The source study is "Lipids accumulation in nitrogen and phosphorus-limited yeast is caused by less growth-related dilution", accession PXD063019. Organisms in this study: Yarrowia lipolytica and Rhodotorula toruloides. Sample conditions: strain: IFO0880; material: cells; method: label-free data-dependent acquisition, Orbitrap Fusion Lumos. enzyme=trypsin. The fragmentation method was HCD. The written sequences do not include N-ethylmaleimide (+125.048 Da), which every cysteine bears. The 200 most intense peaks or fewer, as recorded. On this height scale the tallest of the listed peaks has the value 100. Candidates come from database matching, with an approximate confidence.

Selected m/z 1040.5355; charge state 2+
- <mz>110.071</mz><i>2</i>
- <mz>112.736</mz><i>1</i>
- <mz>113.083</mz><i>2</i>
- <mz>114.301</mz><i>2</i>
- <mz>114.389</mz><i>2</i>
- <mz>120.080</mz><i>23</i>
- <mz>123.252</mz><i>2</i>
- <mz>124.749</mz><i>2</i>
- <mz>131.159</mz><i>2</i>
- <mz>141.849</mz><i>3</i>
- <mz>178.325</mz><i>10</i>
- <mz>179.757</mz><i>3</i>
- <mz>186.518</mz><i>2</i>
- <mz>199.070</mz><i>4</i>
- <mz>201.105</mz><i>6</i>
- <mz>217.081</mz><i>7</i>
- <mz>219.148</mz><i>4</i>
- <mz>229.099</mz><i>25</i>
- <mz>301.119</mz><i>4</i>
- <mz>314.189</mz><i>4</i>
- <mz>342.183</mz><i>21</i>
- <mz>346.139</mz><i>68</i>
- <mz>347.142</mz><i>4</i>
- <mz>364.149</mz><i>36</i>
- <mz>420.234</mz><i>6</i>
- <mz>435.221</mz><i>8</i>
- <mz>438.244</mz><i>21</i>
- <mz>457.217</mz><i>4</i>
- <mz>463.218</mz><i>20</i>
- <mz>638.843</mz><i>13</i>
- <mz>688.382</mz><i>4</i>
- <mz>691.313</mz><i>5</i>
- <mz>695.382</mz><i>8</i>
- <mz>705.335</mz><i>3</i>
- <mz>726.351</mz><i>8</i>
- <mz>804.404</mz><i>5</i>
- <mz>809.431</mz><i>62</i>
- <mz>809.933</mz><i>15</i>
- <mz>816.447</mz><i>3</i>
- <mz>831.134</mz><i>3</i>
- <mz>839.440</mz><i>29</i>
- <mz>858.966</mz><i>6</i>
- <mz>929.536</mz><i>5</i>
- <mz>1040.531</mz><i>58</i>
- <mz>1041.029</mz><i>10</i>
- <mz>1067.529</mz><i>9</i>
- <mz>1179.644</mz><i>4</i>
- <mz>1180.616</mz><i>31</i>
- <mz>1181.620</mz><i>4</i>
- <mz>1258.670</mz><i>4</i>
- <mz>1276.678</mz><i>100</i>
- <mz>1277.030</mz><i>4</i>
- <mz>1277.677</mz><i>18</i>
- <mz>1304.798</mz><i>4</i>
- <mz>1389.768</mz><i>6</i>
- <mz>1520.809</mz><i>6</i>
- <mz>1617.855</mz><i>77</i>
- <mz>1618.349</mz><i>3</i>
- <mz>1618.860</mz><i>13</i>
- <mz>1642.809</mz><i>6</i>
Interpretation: DTFVPMIPSYIQHIPHGK
Chance of being right: 99%
Modifications: none | Theoretical neutral mass: 2079.0612 Da | Explained intensity: 84% | Bond coverage: 11 of 17 | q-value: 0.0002 | Observed mass: 2079.056 Da | Order not fixed by the main ion series: D1-T2, S9-Y10, H13-I14, P15-K18
Interpreted peaks: 110.071 is immonium H | 120.080 is immonium F | 199.070 is b2-H2O+ | 201.105 is PM-CO internal | 217.081 is b2+ | 229.099 is PM internal | 342.183 is PMI internal | 346.139 is b3-H2O+ | 347.142 is b3-H2O+ M+1 | 364.149 is b3+ | 420.234 is y4-H2O+ | 435.221 is a4+ | 438.244 is y4+ | 463.218 is b4+ | 638.843 is y11++ | 688.382 is y6+ | 691.313 is b6+ | 695.382 is y12++ | 726.351 is PSYIQH internal | 804.404 is b7+ | 809.431 is y14++ | 809.933 is y14++ M+1 | 816.447 is y7+ | 858.966 is y15++ | 929.536 is y8+ | 1040.531 is precursor++ | 1041.029 is precursor++ M+1 | 1179.644 is y10+ | 1258.670 is y11-H2O+ | 1276.678 is y11+ | 1277.677 is y11+ M+1 | 1389.768 is y12+ | 1520.809 is y13+ | 1617.855 is y14+ | 1618.860 is y14+ M+1 | 1642.809 is b14+